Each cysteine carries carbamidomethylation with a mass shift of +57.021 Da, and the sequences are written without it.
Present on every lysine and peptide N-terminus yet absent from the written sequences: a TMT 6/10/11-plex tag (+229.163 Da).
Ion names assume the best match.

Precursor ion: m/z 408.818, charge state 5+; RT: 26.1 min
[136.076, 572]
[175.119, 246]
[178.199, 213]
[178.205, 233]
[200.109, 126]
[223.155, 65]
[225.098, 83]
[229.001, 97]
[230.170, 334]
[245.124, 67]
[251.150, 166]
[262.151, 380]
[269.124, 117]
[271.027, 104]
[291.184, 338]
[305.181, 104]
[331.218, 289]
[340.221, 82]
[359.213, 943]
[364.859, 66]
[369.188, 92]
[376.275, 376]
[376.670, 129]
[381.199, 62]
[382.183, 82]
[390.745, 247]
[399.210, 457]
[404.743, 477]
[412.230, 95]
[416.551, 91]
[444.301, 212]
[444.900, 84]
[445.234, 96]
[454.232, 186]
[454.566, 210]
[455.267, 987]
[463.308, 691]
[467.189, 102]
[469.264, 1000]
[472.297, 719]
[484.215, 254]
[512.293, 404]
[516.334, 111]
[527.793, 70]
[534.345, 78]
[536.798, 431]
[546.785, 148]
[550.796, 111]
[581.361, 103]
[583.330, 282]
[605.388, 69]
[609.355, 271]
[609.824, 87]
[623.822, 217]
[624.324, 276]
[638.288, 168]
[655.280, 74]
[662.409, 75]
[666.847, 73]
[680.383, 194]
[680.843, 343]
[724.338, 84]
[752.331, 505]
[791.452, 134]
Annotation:
  359.21 b1
  472.30 b2
  399.21 y3
  512.29 y4
  262.15 y2
  680.84 b10++
  230.17 tag ion
  331.22 a1
  583.33 y5
  624.32 b9++ isotope
  609.36 b3
  484.22 internal PDRD
  175.12 y1
  623.82 b9++
  444.30 a2
  454.57 b10+++ isotope
  680.38 y6
  454.23 b10+++
  638.29 internal PDRDPG
  546.79 b7++
  200.11 y3++
  269.12 internal PGN
  305.18 b3++
  581.36 a3
  369.19 internal PDR
  382.18 y3-NH3
  245.12 y2-NH3
  364.86 b7+++
  381.20 y3-H2O
First choice: ELHPDRDPGNPALHSR
Certainty: 0.99
Modified residues: only the fixed ones
Monoisotopic mass: 2039.0500 Da
Bond coverage: 11 of 15
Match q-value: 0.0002
From protein: DnaJ homolog subfamily C member 4 (Dnajc4, Q9D844)
Location: 63-78
Measured neutral mass: 2039.054 Da

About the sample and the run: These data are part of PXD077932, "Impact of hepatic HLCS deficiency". Source organism: Mus musculus. Sample details: run type: fraction series; material: liver; genotype: Hlcs floxed; time: 24 h fasted; tmt mix: eGFP-injected control and iCre-injected Hlcs liver knockout; fraction: 11. Digestion was done with trypsin. Instrument used: Orbitrap Fusion Lumos. Fragmentation used: HCD.